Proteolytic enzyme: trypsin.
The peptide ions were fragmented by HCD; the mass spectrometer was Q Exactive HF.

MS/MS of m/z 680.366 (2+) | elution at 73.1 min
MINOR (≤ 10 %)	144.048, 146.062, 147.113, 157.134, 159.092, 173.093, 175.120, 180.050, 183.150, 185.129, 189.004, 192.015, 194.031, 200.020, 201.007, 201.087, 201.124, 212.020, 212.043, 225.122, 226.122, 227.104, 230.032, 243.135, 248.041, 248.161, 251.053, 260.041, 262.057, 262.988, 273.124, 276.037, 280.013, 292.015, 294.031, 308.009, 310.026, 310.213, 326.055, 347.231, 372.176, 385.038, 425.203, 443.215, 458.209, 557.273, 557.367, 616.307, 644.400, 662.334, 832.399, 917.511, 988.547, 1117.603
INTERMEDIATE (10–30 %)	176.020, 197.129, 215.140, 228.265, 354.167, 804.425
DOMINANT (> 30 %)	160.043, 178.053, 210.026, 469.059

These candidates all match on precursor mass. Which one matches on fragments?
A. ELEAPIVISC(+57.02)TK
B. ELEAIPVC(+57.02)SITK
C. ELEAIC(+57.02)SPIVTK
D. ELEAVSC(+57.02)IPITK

ELEAIC(+57.02)SPIVTK (C).

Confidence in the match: almost certain
Peak annotations: 147.113 [y1]; 215.140 [a2]; 225.122 [b2-H2O]; 243.135 [b2]; 248.161 [y2]; 310.213 [internal-PIV]; 347.231 [y3]; 354.167 [b3-H2O]; 372.176 [b3]; 425.203 [b4-H2O]; 443.215 [b4]; 458.209 [internal-IC(+57.02)SP]; 557.367 [y5]; 644.400 [y6]; 804.425 [y7]; 917.511 [y8]; 988.547 [y9]; 1117.603 [y10]